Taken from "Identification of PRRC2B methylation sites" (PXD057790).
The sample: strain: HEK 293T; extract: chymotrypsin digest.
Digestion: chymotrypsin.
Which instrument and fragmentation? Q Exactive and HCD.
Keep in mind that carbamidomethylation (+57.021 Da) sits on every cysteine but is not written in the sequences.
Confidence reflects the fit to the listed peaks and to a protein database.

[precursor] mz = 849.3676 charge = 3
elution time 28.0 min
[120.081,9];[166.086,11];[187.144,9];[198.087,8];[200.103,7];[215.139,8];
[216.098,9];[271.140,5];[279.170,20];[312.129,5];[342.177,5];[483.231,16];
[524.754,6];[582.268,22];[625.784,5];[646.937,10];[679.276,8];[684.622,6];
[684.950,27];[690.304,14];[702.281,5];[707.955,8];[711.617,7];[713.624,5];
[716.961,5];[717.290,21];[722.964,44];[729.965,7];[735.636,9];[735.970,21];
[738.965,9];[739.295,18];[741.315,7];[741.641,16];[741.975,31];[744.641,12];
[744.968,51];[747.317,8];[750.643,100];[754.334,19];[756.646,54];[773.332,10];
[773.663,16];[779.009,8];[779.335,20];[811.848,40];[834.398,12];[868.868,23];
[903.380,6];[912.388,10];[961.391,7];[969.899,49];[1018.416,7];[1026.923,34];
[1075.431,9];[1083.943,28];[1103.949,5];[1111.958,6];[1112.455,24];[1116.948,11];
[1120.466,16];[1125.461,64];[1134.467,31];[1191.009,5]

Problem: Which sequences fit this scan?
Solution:
* GGPRDQGSRHDSEQDNSDNNTIF: 99%

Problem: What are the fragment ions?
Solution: F immonium 120.081 | y1 166.086 | y2 279.170 | b5 483.231 | b10++ 524.754 | b11++ 582.268 | b12++ 625.784 | b13++ 690.304 | b14++ 754.334 | b15++ 811.848 | b16++ 868.868 | b17-H2O++ 903.380 | b17++ 912.388 | b18-NH3++ 961.391 | b18++ 969.899 | b19-NH3++ 1018.416 | b19++ 1026.923 | b20-NH3++ 1075.431 | b20++ 1083.943 | b21-H2O++ 1125.461 | b21++ 1134.467 | b22++ 1191.009

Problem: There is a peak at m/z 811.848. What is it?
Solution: m/z 811.848 is identified as b15++, representing the first 15 residues (GGPRDQGSRHDSEQD), charge 2+.

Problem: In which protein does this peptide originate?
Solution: RNA-binding protein FUS (FUS, P35637), residues 266 to 288.

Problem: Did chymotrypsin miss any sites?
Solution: No.